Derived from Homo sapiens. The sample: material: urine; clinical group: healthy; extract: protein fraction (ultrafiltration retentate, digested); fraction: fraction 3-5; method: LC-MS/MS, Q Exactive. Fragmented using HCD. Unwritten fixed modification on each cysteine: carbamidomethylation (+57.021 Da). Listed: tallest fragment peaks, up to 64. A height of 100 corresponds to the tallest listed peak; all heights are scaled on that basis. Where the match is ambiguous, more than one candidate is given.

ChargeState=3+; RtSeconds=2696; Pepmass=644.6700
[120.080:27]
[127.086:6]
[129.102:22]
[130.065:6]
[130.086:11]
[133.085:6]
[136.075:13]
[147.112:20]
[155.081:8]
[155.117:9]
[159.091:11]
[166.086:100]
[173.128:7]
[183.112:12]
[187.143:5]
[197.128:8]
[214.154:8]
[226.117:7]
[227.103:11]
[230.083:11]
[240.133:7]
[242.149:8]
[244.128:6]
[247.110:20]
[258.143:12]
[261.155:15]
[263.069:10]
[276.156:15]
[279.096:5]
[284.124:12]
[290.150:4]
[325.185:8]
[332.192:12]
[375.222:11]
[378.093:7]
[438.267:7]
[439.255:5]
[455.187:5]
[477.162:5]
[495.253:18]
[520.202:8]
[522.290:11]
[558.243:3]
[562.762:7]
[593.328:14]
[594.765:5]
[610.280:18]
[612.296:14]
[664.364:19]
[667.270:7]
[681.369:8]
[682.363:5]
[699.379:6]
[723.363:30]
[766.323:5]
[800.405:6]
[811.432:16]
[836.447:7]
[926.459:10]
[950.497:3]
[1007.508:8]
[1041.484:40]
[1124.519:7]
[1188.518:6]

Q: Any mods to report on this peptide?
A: None.

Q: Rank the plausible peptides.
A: QLTLWGPEGNILDYANK
P(correct): 99%

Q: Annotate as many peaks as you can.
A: y6 (723.363); y1-H2O (129.102); y1 (147.112); y5 (610.280); y4 (495.253); y2 (261.155); imm. Y (136.075); internal GPE (284.124); y3 (332.192); y1-NH3 (130.086); imm. W (159.091); b2 (242.149); b6-H2O (681.369); y9 (1007.508); b3-H2O (325.185); a2 (214.154); b4-H2O (438.267); y7 (836.447); b6 (699.379); y2-NH3 (244.128); b4-NH3 (439.255); y8 (950.497)

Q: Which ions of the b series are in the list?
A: b2 and b6.

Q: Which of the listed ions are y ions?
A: y1, y2, y3, y4, y5, y6, y7, y8 and y9.